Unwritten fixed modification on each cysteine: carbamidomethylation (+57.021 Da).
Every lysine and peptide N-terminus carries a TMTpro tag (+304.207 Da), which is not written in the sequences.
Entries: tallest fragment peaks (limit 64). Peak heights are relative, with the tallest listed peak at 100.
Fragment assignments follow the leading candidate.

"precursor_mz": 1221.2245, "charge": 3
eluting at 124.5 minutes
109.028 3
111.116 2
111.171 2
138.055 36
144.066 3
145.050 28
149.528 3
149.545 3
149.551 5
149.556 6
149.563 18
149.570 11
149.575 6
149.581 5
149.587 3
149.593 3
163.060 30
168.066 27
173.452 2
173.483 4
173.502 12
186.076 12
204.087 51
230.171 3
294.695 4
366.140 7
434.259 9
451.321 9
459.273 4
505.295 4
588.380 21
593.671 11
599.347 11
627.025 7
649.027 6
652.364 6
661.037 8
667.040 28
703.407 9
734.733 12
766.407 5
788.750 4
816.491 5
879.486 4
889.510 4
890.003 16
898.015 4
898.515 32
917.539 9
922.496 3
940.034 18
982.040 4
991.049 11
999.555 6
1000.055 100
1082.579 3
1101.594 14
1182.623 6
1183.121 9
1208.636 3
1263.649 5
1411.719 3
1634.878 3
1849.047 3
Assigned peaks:
y1 +K 451.32
y2 +H 588.38
y2²⁺ 294.70
y3 +D 703.41
y4 +L 816.49
y5 +T 917.54
y5²⁺ 459.27
b1 +E 434.26
b2 +A 505.30
b3 +F 652.36
b4 +N 766.41
b5 +I 879.49
oxonium HexNAc fragment 138.06
oxonium HexNAc fragment 144.07
oxonium HexNAc-2H2O 168.07
oxonium HexNAc-H2O 186.08
oxonium HexNAc 204.09
oxonium HexHexNAc 366.14
Y0³⁺ 599.35
Y1³⁺ 667.04
Y2³⁺ 734.73
Y3³⁺ 788.75
Y0²⁺ 898.52
Y1²⁺ 1000.06
Y2²⁺ 1101.59
Y3²⁺ 1182.62
Y4²⁺ 1263.65
Y3²⁺ iso1 1183.12
Candidate: EAFN[Glycan:HexNAc2Hex9]ITLDHK via the M+1 peak (confidence 0.90)
Modified residues: an N-glycan of composition HexNAc2Hex9 on N4
Matched intensity: 63%
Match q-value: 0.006
Protein: Procollagen-lysine,2-oxoglutarate 5-dioxygenase 2 (Plod2, Q9R0B9)
Protein's organism: Mus musculus
Observed mass: 3660.652 Da (M+1 peak)

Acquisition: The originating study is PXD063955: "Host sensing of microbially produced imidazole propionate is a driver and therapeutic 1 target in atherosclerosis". The sample was prepared from Mus musculus. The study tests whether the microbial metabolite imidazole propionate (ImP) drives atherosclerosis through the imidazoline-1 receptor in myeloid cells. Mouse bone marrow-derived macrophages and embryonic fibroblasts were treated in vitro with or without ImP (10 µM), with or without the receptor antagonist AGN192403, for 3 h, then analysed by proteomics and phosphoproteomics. Protease used: trypsin. The mass spectrometer used was Orbitrap Fusion, with HCD as the fragmentation method.